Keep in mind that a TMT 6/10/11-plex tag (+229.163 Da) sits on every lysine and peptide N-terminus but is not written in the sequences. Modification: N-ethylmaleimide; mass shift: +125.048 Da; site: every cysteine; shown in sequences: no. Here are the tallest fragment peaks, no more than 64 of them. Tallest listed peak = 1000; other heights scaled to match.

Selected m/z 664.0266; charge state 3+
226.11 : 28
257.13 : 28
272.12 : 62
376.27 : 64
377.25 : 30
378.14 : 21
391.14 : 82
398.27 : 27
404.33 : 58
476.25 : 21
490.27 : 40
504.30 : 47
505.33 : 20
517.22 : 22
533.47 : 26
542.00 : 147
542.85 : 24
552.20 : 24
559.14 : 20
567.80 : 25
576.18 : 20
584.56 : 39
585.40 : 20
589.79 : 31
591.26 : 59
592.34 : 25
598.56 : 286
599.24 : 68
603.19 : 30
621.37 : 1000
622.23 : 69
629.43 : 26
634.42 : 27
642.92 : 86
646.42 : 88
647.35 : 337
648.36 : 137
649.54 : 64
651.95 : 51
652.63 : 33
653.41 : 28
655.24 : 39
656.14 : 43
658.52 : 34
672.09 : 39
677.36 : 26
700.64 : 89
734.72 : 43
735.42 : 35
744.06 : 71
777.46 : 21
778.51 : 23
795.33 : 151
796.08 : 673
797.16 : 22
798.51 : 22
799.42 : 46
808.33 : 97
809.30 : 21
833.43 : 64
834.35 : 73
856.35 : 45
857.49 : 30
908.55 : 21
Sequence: HFNNNPEIFGSQK
Match confidence: 0.99
Modifications: only the fixed ones
Chemical formula: C84[13C]8H138N22[15N]2O25
Calculated monoisotopic mass: 1989.0474 Da
Precursor mass error: +5.3 ppm
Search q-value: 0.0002
Neutral mass: 1989.058 Da
Order not fixed by the main ion series: H1-N5, P6-E7
Peak labels: y1 (376.27), y2 (504.30), y2 13C (505.33), b7++ (542.00), y8++ (567.80), y3 (591.26), y3 13C (592.34), b8++ (598.56), y4 (648.36), y4 13C (649.54), b10++ (700.64), y5-H2O (777.46), y5 (795.33), b12++ (808.33), b5 (856.35), b5 13C (857.49), y6 (908.55)

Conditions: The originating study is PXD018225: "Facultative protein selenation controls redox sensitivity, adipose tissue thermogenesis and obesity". The material is from Mus musculus. Cleavage enzyme: trypsin. Fragmentation was carried out by CID, with LTQ Orbitrap Velos as the instrument. Fragments were measured at unit resolution, so match them within 0.5 m/z.